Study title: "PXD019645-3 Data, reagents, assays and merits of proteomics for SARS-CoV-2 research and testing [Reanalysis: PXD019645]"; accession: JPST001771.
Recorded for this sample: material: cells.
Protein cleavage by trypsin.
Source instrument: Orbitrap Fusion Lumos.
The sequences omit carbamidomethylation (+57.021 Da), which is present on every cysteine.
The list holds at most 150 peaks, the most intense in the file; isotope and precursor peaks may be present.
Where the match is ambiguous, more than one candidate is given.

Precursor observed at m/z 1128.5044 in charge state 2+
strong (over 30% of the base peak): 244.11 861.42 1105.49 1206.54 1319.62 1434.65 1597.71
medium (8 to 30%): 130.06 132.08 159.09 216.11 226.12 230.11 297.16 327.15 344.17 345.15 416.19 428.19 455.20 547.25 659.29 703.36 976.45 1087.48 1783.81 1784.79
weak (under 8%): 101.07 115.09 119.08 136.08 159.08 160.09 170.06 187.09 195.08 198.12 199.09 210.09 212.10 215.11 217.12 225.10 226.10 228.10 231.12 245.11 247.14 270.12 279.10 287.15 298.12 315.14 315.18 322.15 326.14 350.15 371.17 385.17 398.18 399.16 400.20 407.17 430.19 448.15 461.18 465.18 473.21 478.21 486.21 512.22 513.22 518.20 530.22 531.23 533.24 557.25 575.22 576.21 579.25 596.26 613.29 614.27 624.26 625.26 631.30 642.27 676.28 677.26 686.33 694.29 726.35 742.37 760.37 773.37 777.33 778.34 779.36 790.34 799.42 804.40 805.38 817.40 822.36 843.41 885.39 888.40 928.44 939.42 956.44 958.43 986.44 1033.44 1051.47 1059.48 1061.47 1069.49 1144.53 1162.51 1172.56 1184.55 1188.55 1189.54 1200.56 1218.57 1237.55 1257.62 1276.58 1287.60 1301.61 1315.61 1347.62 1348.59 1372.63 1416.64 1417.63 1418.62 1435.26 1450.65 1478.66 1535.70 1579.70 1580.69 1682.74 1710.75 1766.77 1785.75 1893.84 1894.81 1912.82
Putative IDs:
#1 GWTQWYDLTEDGTRPQAMT (near certain)
Mods: none | Theoretical neutral mass: 2254.9953 Da | Explained intensity: 74% | Backbone bonds with an ion: 13 of 18 | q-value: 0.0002 | Order taken from the database: G1-W2, P15-T19
Identified fragments:
101.07 → imm Q
136.08 → imm Y
159.08 → int GT
159.09 → imm W
160.09 → imm W M+1
198.12 → int PQ-CO
212.10 → int TQ-H2O
216.11 → a2
217.12 → a2 M+1
226.10 → b2-H2O
226.12 → int PQ
230.11 → int TQ
231.12 → int TQ M+1
244.11 → b2
245.11 → b2 M+1
279.10 → int YD
287.15 → int QW-CO
297.16 → int PQA
315.14 → int QW
315.18 → int GTR
322.15 → int WY-CO
327.15 → b3-H2O
345.15 → b3
350.15 → int WY
416.19 → int WTQ
428.19 → int PQAM
455.20 → b4-H2O
465.18 → int WYD
473.21 → b4
478.21 → int QWY
530.22 → y5-NH3
547.25 → y5
631.30 → a5
642.27 → b5-NH3
659.29 → b5
686.33 → y6-NH3
703.36 → y6
804.40 → y7
822.36 → b6
843.41 → y8-H2O
861.42 → y8
958.43 → y9-H2O
976.45 → y9
1033.44 → b8-NH3
1087.48 → y10-H2O
1105.49 → y10
1206.54 → y11
1301.61 → y12-H2O
1319.62 → y12
1416.64 → y13-H2O
1417.63 → y13-NH3
1434.65 → y13
1579.70 → y14-H2O
1580.69 → y14-NH3
1597.71 → y14
1766.77 → y15-NH3
1783.81 → y15
1893.84 → y16-H2O